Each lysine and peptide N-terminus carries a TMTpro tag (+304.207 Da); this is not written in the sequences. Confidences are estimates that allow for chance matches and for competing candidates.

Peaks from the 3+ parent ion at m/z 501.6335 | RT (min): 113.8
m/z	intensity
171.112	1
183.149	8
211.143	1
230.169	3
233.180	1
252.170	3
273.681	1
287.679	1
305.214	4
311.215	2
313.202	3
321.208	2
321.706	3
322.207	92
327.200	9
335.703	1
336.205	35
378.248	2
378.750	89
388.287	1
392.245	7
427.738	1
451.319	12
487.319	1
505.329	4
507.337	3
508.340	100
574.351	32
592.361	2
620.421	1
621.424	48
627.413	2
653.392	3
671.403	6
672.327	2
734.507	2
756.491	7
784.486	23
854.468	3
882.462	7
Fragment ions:
mz,ion
171.112,IG internal
183.149,PI-CO internal
211.143,PI internal
305.214,intact tag
311.215,y3^2
392.245,b1
451.319,y1
487.319,b2-H2O
505.329,b2
507.337,y7-H3PO4^2
508.340,y2
574.351,b3-H3PO4
621.424,y3
671.403,b4-H3PO4
672.327,b3
734.507,y4
784.486,b5-H3PO4
854.468,a5
882.462,b5
Possible sequences:
  SLS[Phospho]PIIGK 99%
Modifications: phosphorylation on S3
Elemental formula: C53[13C]14H118N11[15N]4O20P
Calculated monoisotopic mass: 1501.8766 Da
Matched intensity: 50%
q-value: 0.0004
Neutral mass: 1501.879 Da

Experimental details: The proteins had been digested by trypsin. The fragmentation method was HCD.